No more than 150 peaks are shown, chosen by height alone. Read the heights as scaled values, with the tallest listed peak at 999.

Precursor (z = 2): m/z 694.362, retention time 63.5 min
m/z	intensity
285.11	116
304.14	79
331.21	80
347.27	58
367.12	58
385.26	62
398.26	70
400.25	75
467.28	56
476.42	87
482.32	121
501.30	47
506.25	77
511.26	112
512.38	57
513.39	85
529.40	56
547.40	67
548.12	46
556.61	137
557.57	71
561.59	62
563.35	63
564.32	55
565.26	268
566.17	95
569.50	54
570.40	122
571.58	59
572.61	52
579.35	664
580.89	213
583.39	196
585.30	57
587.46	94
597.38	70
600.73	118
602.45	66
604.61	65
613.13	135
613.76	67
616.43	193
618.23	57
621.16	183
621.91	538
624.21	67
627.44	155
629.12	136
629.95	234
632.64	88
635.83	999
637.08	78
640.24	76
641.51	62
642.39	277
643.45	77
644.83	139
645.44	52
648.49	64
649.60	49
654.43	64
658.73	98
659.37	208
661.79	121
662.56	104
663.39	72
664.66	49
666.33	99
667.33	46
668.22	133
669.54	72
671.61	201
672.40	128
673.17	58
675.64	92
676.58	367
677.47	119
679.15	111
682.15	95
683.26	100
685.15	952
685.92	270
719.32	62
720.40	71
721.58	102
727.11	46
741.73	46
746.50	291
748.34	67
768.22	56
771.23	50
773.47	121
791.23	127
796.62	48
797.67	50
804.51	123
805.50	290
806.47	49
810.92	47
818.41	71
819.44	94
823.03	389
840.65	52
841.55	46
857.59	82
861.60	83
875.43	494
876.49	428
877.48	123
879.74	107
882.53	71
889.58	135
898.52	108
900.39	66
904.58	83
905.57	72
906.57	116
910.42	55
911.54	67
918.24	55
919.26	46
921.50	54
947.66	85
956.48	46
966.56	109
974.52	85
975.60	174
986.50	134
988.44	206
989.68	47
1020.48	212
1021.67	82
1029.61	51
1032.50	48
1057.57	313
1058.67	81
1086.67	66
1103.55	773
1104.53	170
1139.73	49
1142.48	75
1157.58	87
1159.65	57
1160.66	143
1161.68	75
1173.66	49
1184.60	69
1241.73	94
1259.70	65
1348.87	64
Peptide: [+57.0215]-VKDLEYTNHLV - 0.50; alternatively VK[+57.0215]DLEYTNHLV - 0.20; alternatively VKD[+57.0215]LEYTNHLV - 0.05
Localization is not certain.
Precursor neutral mass: 1386.709 Da
Identified fragments under the best match: 285.11: b2; 400.25: b3; 482.32: y4; 513.39: b4; 579.35: b9²⁺; 583.39: y5; 616.43: y10²⁺; 635.83: b10²⁺; 642.39: b5; 643.45: b5 M+1; 685.15: parent-H2O²⁺; 746.50: y6; 805.50: b6; 806.47: b6 M+1; 875.43: y7; 906.57: b7; 988.44: y8; 1020.48: b8; 1021.67: b8 M+1; 1103.55: y9; 1104.53: y9 M+1; 1157.58: b9

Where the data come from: Sample organism: Staphylococcus aureus subsp. aureus str. Newman. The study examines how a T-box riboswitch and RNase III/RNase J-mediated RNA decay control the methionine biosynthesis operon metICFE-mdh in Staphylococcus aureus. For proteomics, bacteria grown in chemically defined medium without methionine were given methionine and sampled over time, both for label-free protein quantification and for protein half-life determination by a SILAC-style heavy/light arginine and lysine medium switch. The sample: strain: Newman; material: cells; medium: chemically defined medium without methionine; treatment: methionine addition after methionine deprivation; dose: 10 mM methionine; time: 240 min after methionine addition; method: Orbitrap Elite, label-free. The digestion used trypsin. Peptides were fragmented with CID. MS2 resolution: low (0.5 m/z tolerance).